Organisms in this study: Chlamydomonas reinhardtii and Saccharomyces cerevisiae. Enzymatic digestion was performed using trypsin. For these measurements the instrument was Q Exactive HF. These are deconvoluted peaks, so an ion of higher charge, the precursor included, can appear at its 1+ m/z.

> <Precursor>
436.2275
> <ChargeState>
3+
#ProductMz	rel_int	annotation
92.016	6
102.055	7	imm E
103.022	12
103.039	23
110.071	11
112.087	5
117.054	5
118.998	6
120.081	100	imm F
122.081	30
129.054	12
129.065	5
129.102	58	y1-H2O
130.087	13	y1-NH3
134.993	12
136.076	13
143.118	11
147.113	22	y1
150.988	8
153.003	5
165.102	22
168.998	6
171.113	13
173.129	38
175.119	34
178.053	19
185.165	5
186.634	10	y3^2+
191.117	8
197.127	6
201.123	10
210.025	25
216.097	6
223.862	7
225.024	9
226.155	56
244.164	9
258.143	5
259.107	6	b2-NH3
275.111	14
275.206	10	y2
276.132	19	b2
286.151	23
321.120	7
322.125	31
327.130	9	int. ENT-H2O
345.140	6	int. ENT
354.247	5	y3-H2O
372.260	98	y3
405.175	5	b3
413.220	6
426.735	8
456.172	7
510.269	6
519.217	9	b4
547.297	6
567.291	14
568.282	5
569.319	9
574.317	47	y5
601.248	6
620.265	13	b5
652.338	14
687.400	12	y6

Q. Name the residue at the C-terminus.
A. K (lysine).

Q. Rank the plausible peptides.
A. FQENTLSDPKK, probability 99%

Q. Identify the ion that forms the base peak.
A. The signal at m/z 120.081 corresponds to imm F, namely the immonium ion of phenylalanine.